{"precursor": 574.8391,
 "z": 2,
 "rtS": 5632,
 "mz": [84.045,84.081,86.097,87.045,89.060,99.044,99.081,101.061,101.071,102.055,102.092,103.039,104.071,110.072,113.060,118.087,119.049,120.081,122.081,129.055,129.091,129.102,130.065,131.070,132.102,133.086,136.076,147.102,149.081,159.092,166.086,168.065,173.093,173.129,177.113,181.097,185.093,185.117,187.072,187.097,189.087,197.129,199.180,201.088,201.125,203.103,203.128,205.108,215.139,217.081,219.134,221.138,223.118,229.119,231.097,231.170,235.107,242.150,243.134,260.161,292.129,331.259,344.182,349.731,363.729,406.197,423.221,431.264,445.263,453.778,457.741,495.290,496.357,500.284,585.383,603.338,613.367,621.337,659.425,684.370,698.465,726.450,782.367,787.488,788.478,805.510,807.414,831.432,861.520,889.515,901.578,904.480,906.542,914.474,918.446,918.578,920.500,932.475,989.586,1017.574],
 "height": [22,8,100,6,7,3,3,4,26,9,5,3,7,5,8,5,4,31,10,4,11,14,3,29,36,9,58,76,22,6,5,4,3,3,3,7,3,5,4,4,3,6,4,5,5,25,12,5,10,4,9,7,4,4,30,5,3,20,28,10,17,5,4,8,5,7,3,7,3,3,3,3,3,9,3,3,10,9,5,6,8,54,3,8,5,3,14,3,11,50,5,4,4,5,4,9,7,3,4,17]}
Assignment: TELRLLYQL (0.99)
Modifications: none
Calculated monoisotopic mass: 1147.6601 Da
Precursor error: +3.1 ppm
Cleavages seen: 7 of 8
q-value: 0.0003
Protein match: Interleukin-4 receptor subunit alpha (IL4R, P24394)
Stretches of unproven order: T1-E2
Interpreted peaks: 132.10 -> y1; 260.16 -> y2; 423.22 -> y3; 918.58 -> y7; 231.10 -> b2; 344.18 -> b3; 500.28 -> b4; 613.37 -> b5; 726.45 -> b6; 363.73 -> b6++; 889.52 -> b7; 445.26 -> b7++; 1017.57 -> b8; 242.15 -> y2-H2O; 243.13 -> y2-NH3; 406.20 -> y3-NH3; 203.10 -> a2; 861.52 -> a7; 292.13 -> int(YQ); 84.05 -> immonium E-H2O; 86.10 -> immonium L/I; 101.07 -> immonium Q; 102.06 -> immonium E; 136.08 -> immonium Y

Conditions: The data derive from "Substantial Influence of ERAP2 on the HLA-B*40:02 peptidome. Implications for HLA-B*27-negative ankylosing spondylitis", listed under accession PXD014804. Sample: Homo sapiens. The peptides went into the measurement without being digested by a protease. Instrument: Q Exactive; fragmentation: HCD.